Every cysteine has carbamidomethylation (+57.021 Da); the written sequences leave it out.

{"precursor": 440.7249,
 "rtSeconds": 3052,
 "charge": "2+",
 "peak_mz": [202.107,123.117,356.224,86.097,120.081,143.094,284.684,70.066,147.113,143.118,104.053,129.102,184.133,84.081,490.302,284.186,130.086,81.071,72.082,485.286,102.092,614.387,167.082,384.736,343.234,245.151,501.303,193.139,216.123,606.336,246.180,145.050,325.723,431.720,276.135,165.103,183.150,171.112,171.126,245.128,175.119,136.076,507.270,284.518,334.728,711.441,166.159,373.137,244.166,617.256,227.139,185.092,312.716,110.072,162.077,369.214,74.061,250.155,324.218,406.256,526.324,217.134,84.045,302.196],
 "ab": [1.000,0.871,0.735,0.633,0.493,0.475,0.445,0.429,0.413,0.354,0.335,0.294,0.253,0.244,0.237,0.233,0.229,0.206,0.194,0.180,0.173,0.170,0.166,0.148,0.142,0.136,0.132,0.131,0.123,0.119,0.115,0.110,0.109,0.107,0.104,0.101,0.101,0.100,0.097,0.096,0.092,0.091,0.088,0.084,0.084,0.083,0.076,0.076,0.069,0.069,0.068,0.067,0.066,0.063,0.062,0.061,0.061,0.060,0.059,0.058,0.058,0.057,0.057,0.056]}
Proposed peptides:
1. QMMPFVK [85%]
PTMs: none
Elemental formula: C40H65N9O9S2
Monoisotopic mass: 879.4347 Da
Error: +0.7 ppm
Explained intensity: 27%
Bond coverage: 3 of 6
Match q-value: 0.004
From protein: thioredoxin-dependent peroxiredoxin (PRX2, D7G6K3)
Species: Ectocarpus siliculosus
Measured neutral mass: 879.435 Da
Residues the ladder does not order: Q1-M3, P4-F5
Fragment matches: 120.081 = imm F; 70.066 = imm P; 147.113 = y1; 104.053 = imm M; 129.102 = y1-H2O; 84.081 = imm K-NH3; 490.302 = y4; 130.086 = y1-NH3; 72.082 = imm V; 246.180 = y2; 431.720 = precursor-H2O²⁺; 373.137 = b3-H2O; 617.256 = b5-H2O; 84.045 = imm Q-NH3

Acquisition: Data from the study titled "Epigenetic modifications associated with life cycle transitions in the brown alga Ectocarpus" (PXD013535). The sample was prepared from Ectocarpus siliculosus. Cleaved with trypsin. MS2 spectra: HCD, acquired on Q Exactive HF-X.